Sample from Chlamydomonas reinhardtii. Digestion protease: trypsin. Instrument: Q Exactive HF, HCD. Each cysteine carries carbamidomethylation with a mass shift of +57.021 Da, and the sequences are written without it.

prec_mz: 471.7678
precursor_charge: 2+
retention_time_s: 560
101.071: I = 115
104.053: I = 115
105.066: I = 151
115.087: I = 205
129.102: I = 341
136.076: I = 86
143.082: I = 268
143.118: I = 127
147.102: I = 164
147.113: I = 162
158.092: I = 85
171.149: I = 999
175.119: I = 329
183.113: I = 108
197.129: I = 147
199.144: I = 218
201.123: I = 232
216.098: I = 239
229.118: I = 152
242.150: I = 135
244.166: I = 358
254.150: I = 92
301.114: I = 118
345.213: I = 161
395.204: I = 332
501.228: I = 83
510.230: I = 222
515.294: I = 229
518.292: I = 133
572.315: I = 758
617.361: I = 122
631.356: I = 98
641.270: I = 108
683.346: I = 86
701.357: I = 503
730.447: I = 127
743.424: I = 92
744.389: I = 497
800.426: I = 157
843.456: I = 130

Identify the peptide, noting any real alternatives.
VVGDQVTPK, probability 99%

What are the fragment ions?
101.071 imm(Q); 129.102 y1-H2O; 147.113 y1; 171.149 a2; 199.144 b2; 244.166 y2; 301.114 int(GDQ); 345.213 y3; 744.389 y7; 843.456 y8

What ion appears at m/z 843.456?
The ion at m/z 843.456 is y8, corresponding to the last 8 residues (VGDQVTPK), charge 1+.

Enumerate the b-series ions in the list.
b2.